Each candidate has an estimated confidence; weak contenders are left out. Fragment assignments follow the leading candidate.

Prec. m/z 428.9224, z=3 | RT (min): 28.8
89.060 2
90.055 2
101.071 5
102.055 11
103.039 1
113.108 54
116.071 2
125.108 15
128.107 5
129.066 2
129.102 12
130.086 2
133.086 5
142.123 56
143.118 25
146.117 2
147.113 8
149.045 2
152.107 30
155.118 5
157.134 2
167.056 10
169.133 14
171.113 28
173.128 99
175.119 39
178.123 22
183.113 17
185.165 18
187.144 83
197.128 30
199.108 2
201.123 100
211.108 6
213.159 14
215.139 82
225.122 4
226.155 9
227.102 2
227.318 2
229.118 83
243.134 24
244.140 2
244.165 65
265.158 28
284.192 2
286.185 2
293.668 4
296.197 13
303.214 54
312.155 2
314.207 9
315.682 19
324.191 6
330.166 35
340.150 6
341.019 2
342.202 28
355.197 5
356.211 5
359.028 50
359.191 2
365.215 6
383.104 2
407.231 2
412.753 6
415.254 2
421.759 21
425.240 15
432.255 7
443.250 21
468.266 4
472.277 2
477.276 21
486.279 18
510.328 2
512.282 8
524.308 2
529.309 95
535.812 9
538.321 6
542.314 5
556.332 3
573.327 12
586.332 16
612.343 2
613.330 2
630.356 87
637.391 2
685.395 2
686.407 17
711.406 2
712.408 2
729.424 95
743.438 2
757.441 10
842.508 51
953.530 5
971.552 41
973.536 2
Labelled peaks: y1 175.119 | y2 303.214 | y3 432.255 | y4 529.309 | y4 2+ 265.158 | y5 630.356 | y5 2+ 315.682 | y6 729.424 | y6 2+ 365.215 | y7 842.508 | y7 2+ 421.759 | y8 971.552 | y8 2+ 486.279 | y9 2+ 535.812 | y10 2+ 586.332 | b2 215.139 | b3 314.207 | b4 443.250 | b5 556.332 | y2-NH3 286.185 | y4-NH3 512.282 | y5-H2O 612.343 | y5-NH3 613.330 | y6-H2O 2+ 356.211 | y7-H2O 2+ 412.753 | y8-H2O 2+ 477.276 | b2-H2O 197.128 | b3-H2O 296.197 | b4-H2O 425.240 | b5-H2O 538.321 | b6-H2O 637.391 | a2 187.144 | a4 415.254 | int TV-CO 173.128 | int TV-H2O 183.113 | int IV-CO 185.165 | int TP 199.108 | int TV 201.123 | int VE-H2O 211.108 | int IV 213.159 | int EI-H2O 225.122 | int PE 227.102 | int VE 229.118 | int EI 243.134 | int TVE-H2O 312.155 | int VEI-H2O 324.191 | int TVE 330.166 | int VEI 342.202 | int PEK 355.197 | E immonium 102.055
Rank 1: LTVEIVTPEKR [99%]
Chemical formula: C57H101N15O18
Calculated monoisotopic mass: 1283.7449 Da
Precursor mass error: +0.4 ppm
Bond coverage: 10 of 10
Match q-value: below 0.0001
Source protein: ATP synthase epsilon chain (atpC, Q1CX38)
Location: 4-14
Species: Myxococcus xanthus
Precursor neutral mass: 1283.745 Da
Probable co-eluting peptide: VALTLDPK (2+, m/z 428.76): y1 147.113 | b2 171.113 | y2 244.165 | y3 359.191 | y4 472.277 | y5 573.327 | y6 686.407 | y7 757.441

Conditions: The origin of the sample is Myxococcus xanthus DK 1622. The peptides come from proteins digested with trypsin. Instrument of acquisition: Q Exactive.